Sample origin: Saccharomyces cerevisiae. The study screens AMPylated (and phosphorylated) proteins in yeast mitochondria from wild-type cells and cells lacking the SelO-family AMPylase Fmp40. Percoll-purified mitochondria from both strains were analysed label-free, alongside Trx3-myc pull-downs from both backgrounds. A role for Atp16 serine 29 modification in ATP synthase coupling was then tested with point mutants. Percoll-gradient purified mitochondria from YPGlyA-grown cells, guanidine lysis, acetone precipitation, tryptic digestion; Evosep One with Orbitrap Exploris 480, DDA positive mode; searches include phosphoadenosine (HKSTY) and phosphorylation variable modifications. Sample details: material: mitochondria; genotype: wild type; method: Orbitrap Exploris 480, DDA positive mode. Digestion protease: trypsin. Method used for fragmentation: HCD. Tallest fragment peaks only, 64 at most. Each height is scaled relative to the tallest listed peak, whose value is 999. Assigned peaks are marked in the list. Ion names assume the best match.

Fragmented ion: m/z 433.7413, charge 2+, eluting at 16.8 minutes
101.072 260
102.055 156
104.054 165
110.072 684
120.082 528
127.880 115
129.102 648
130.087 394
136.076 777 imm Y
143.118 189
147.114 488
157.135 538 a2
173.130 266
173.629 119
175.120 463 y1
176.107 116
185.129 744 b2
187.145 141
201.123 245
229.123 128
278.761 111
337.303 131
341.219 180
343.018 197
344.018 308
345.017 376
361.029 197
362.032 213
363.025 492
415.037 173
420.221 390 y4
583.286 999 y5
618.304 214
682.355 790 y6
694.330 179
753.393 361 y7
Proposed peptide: LAVYSASR
How sure: 99%
Alternative assignments: none close
PTMs: none
Molecular formula: C38H63N11O12
Error: +2.6 ppm
Share of listed intensity explained: 41%
Bond coverage: 5 of 7
Protein: Arginine--tRNA ligase, mitochondrial (MSR1, P38714)
Protein positions: 618-625